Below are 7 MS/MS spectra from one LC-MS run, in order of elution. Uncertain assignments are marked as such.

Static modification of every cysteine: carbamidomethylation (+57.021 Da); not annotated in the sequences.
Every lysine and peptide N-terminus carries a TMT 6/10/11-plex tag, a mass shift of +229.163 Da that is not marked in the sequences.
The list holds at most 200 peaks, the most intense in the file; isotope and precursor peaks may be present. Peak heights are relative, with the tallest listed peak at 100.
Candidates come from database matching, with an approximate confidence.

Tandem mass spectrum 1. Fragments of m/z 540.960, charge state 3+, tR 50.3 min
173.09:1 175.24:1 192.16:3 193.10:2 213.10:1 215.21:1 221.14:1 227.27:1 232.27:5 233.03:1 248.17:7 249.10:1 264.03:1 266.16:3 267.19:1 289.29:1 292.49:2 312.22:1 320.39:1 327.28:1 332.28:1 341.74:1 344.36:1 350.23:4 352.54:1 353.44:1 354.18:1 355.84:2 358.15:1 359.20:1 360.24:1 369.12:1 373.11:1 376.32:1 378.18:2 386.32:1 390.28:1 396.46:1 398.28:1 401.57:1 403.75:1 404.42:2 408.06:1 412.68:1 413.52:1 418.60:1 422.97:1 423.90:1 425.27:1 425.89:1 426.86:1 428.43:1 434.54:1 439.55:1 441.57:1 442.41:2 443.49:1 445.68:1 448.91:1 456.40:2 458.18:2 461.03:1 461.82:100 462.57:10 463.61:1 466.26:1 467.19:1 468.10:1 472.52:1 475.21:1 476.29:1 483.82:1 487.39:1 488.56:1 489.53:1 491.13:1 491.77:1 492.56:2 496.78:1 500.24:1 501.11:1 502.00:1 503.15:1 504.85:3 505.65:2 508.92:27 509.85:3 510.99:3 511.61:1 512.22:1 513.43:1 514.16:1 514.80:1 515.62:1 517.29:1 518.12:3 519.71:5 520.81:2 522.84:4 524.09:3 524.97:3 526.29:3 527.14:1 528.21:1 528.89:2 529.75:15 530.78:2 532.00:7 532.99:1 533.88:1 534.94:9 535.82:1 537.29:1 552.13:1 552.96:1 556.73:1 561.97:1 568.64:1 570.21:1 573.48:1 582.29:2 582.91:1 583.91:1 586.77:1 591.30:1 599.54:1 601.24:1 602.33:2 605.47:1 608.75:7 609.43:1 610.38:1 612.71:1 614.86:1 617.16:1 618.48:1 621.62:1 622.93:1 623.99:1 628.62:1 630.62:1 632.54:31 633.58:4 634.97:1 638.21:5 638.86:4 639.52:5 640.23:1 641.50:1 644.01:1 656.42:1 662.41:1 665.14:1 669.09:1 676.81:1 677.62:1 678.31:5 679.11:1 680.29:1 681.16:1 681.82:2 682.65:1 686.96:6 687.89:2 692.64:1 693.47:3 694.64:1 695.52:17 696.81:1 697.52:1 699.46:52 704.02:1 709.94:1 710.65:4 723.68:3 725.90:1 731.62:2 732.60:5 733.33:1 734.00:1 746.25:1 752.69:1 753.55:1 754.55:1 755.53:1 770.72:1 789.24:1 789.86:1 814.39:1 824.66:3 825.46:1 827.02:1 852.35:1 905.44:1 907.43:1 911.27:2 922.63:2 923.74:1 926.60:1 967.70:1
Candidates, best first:
1. RPAGVPDPGSPEGR (confidence 90%)
PTMs: only the fixed ones
Intensity explained: 39%
Taxon: Paratrimastix pyriformis
Annotation:
y2 232.27
y7 699.46
y7^2 350.23
b5 710.65
b7^2 461.82
b12^2 695.52
b5-17 693.47
b9-18^2 529.75
b5-17 isotope 694.64

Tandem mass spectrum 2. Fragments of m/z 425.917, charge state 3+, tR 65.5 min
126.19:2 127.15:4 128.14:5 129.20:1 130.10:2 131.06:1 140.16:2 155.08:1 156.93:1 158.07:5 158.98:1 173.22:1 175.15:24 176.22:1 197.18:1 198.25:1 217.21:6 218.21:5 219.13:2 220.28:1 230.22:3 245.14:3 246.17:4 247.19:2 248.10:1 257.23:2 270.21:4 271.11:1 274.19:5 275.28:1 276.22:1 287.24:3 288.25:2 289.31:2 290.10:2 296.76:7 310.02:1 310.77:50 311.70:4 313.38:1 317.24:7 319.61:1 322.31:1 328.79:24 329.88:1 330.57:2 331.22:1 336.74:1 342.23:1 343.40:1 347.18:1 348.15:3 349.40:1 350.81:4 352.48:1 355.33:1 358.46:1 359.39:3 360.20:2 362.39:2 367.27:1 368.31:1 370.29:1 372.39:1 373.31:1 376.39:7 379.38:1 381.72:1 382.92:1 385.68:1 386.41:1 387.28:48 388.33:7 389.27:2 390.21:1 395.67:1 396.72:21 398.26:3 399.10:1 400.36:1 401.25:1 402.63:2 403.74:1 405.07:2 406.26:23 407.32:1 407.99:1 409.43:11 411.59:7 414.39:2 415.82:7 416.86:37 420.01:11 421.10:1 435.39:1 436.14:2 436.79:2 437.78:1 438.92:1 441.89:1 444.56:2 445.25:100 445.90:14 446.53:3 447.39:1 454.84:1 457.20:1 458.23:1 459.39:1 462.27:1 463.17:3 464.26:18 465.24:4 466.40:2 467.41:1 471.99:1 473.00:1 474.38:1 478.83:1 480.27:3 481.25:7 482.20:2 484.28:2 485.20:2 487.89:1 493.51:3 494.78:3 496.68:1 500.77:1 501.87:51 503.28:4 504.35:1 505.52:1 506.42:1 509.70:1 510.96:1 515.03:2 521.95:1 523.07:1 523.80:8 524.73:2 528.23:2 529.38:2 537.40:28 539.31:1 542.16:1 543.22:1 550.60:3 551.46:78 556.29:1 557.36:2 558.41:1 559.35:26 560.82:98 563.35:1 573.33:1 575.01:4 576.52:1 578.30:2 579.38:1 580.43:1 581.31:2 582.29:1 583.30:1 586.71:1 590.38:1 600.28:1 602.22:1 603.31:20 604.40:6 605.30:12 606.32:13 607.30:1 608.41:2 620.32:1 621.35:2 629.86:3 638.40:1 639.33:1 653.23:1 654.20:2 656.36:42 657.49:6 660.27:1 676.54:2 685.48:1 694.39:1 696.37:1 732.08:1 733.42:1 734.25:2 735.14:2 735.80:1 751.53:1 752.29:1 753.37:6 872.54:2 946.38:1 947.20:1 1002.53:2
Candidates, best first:
1. SFRPGDIVR (confidence 98%)
PTMs: only the fixed ones
Intensity explained: 49%
Taxon: Paratrimastix pyriformis
Annotation:
y1 175.15
y2 274.19
y3 387.28
y5 559.35
y6 656.36
y6^2 328.79
y8^2 480.27
b1 317.24
b2 464.26
b3^2 310.77
b6^2 445.25
b7^2 501.87
b8^2 551.46
y1-17 158.07
b3-17 603.31
a1 289.31
prec-18^3 420.01
y3 isotope 388.33
b2 isotope 465.24
b3-17 isotope 604.40
y6 isotope 657.49

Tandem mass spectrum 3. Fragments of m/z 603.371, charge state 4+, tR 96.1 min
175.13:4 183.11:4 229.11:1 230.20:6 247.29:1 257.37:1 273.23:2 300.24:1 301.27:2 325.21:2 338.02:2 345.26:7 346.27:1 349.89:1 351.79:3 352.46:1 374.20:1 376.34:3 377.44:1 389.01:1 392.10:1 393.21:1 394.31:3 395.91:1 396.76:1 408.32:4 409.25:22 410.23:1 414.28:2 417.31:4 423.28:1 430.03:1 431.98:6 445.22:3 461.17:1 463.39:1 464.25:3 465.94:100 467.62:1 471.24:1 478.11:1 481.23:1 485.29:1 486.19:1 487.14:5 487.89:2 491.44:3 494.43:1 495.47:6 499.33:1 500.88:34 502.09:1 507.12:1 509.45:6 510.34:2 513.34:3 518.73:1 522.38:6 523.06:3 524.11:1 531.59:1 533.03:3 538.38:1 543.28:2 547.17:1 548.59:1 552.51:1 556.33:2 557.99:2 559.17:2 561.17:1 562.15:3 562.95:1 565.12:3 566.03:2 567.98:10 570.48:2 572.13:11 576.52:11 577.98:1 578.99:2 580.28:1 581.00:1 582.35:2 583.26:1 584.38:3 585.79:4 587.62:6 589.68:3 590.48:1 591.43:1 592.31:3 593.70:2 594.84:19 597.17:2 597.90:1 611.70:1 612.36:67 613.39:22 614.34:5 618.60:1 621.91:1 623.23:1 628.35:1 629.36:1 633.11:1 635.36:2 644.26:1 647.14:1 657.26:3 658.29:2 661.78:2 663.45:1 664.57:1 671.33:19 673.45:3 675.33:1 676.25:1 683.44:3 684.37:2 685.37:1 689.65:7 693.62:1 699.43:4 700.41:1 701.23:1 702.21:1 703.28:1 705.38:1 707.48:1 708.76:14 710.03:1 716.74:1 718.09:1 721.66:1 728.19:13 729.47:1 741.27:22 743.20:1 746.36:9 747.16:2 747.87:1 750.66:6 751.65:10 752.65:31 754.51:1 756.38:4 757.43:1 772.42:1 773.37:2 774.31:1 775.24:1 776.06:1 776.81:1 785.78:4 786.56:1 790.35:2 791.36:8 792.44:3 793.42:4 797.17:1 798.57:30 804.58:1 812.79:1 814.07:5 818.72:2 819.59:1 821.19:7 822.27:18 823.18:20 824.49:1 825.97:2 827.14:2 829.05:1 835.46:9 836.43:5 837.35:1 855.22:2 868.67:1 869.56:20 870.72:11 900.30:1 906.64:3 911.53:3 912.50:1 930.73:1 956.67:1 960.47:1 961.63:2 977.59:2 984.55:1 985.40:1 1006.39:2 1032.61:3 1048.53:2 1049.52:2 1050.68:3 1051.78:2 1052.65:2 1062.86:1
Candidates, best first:
1. DKLDIVKPSDPNLIR (confidence 95%)
PTMs: only the fixed ones
Intensity explained: 37%
Taxon: Paratrimastix pyriformis
Annotation:
y1 175.13
y5 612.36
y8 911.53
y11^2 741.27
y12^2 798.57
b1 345.26
b4^2 465.94
b6^2 572.13
b7^3 500.88
b13^3 708.76
b14^3 746.36
y5 isotope 613.39
y8 isotope 912.50

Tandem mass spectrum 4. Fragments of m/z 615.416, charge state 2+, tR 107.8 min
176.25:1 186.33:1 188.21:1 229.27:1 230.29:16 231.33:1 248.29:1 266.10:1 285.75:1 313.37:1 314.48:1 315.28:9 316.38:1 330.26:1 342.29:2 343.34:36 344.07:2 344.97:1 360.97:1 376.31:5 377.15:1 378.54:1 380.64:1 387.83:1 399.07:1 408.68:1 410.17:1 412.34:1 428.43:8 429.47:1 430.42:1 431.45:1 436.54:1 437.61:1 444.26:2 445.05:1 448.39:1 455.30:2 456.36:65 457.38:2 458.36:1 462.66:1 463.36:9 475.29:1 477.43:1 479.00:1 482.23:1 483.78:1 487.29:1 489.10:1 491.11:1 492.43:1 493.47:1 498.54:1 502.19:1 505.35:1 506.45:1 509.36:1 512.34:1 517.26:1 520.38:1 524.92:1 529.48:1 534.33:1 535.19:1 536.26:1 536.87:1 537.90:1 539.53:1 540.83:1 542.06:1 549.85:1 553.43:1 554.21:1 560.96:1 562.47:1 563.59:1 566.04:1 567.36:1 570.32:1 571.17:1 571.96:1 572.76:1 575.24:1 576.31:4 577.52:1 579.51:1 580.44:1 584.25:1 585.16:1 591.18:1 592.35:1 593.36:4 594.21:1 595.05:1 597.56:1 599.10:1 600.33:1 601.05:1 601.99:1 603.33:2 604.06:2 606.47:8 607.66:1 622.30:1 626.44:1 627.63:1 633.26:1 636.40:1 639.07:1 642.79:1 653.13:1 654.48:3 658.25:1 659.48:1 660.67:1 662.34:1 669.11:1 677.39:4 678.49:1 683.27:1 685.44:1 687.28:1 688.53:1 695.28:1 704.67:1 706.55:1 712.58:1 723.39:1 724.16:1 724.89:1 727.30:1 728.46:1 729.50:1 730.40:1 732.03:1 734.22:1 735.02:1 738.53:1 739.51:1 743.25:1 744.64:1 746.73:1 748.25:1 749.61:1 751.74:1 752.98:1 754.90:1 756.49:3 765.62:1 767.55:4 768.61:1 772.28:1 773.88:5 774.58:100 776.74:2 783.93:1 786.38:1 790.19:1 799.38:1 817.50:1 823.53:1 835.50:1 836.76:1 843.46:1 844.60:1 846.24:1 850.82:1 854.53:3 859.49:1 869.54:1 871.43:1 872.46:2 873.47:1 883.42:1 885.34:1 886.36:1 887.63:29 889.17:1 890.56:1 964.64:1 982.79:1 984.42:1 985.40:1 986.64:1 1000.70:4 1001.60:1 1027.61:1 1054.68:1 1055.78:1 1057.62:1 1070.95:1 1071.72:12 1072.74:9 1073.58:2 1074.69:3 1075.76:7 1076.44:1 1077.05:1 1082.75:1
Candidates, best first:
1. LLPTLSK (confidence 98%)
PTMs: only the fixed ones
Intensity explained: 67%
Taxon: Paratrimastix pyriformis
Annotation:
y1 376.31
y2 463.36
y3 576.31
y4 677.39
y5 774.58
y6 887.63
b1 343.34
b2 456.36
b4 654.48
b5 767.55
b6 854.53
y5-18 756.49
a1 315.28
a2 428.43
prec-18^2 606.47
y1 isotope 377.15
b2 isotope 457.38
y4 isotope 678.49
b5 isotope 768.61

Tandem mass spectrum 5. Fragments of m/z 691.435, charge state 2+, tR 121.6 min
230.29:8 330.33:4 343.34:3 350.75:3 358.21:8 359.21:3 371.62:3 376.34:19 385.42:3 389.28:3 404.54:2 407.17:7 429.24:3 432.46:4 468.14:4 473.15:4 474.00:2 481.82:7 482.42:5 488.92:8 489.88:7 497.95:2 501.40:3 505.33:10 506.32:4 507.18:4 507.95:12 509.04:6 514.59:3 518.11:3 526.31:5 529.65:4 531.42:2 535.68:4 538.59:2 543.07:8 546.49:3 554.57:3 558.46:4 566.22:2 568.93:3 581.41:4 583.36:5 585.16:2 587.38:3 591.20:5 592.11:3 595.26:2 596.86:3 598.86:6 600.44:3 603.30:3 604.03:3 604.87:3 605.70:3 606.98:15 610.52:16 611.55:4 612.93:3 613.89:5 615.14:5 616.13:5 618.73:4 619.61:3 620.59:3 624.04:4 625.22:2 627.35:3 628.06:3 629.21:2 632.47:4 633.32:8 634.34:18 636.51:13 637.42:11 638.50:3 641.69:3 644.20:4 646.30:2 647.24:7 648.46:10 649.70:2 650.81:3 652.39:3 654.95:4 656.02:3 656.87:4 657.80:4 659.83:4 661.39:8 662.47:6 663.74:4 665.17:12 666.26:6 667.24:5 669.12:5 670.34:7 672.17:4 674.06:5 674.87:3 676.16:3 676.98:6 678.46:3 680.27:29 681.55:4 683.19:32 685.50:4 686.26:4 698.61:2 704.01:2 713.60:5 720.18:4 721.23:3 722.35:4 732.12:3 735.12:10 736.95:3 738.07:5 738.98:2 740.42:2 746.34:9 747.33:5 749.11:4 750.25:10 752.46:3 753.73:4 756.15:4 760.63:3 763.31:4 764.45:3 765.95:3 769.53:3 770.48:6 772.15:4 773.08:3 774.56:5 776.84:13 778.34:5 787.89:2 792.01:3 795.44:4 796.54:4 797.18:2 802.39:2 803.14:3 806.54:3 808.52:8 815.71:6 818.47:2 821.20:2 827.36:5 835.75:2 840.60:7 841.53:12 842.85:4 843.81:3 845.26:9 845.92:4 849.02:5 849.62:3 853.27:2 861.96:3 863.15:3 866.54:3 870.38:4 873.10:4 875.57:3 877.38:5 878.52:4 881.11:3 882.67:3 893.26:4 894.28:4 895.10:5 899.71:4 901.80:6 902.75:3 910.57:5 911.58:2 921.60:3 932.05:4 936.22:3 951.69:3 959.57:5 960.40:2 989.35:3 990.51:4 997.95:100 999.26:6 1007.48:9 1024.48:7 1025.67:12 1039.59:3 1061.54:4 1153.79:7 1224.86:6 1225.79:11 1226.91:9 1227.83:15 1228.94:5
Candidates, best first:
1. QFQLFLK (confidence 80%)
Annotation:
y1 376.34
y3 636.51
b2 505.33
b4 746.34
b2 isotope 506.32
b4 isotope 747.33

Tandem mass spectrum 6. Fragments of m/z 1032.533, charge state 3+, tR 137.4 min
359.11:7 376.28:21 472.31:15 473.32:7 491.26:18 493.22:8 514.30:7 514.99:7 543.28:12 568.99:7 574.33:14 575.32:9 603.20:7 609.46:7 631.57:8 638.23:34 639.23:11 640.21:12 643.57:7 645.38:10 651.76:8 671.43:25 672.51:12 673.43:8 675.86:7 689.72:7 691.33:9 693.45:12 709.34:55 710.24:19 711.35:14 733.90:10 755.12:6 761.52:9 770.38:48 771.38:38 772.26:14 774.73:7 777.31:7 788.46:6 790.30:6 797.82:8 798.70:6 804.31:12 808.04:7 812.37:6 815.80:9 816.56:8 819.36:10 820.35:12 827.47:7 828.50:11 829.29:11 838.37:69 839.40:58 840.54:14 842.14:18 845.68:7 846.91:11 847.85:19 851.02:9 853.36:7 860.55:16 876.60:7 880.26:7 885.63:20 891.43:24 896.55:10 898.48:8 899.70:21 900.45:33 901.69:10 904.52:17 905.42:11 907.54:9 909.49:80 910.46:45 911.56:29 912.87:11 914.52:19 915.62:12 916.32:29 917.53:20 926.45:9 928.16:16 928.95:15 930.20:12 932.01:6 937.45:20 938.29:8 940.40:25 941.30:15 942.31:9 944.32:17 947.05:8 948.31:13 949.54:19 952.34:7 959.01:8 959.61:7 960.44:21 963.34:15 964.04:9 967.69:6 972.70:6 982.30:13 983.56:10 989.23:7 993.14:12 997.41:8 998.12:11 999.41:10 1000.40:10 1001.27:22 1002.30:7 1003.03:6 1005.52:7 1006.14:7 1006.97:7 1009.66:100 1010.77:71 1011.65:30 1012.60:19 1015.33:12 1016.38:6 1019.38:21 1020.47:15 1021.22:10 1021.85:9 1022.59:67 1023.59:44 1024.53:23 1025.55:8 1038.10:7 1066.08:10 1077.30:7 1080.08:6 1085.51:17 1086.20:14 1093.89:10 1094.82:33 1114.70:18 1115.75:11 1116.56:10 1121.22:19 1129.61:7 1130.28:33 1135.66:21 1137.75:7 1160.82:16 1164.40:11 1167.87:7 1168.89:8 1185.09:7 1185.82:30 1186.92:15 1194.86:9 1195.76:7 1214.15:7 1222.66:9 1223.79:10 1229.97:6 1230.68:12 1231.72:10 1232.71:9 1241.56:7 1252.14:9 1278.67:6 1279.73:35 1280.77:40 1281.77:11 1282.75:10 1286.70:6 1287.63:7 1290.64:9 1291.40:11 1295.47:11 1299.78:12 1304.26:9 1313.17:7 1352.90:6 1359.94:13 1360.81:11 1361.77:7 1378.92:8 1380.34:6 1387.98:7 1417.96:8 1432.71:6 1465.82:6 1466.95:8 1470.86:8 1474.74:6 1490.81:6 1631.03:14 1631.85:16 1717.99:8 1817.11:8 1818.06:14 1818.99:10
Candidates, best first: not identified

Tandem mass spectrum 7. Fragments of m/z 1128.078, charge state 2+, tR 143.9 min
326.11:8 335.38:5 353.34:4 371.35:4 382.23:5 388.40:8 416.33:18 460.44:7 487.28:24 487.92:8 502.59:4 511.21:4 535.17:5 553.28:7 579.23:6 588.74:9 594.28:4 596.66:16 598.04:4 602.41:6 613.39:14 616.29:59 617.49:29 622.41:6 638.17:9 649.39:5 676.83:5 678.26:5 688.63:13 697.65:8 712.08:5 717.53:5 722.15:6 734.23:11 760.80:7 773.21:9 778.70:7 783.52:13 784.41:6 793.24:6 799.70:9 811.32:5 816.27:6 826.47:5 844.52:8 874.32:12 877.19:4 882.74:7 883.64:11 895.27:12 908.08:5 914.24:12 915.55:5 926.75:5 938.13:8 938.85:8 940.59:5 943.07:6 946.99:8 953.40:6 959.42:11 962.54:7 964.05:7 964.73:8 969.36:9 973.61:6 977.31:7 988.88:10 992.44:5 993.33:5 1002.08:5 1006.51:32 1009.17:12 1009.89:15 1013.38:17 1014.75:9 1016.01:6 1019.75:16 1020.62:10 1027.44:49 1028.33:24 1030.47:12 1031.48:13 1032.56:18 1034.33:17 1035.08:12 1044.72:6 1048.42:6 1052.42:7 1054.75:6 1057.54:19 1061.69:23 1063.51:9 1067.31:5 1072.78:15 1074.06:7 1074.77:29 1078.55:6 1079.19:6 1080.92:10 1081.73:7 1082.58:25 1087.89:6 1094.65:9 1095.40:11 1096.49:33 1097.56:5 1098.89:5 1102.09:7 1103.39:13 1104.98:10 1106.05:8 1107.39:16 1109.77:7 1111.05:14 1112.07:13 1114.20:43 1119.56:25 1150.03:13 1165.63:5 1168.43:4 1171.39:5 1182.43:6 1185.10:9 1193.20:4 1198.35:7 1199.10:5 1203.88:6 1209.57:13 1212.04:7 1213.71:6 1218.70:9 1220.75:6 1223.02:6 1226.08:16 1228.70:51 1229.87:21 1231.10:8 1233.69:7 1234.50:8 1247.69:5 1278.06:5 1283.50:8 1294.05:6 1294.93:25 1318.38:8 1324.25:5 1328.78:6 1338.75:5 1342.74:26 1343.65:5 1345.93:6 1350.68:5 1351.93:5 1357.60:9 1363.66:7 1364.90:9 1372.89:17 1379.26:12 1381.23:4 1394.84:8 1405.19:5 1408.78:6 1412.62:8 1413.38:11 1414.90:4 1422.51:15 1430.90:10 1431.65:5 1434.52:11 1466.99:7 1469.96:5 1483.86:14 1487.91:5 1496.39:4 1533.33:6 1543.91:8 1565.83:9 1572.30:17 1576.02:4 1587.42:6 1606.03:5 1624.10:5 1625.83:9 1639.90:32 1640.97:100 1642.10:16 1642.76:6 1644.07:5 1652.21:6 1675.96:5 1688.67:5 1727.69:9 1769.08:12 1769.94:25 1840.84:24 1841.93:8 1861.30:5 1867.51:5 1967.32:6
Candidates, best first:
1. WAEPLSNPTWACPLLDR (confidence 98%)
PTMs: only the fixed ones
Intensity explained: 18%
Taxon: Paratrimastix pyriformis
Annotation:
y5 613.39
y7 844.52
y8 1030.47
y10 1228.70
y11 1342.74
y14 1639.90
y15 1769.08
b1 416.33
b2 487.28
b3 616.29
b7 1027.44
b12 1642.76
b10-17 1394.84
b12-17 1625.83
a1 388.40
b7 isotope 1028.33
y10 isotope 1229.87
y11 isotope 1343.65

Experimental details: The sample was prepared from Paratrimastix pyriformis. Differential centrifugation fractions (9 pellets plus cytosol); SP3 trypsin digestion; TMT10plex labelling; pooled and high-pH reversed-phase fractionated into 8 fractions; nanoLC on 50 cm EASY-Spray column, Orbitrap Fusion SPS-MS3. Experimental condition: material: cells; tmt channels: differential centrifugation subcellular fractions (LOPIT). Proteins were subjected to digestion with trypsin. Fragmentation: CID; instrument: Orbitrap Fusion. Expect fragment mass errors of up to 0.5 m/z.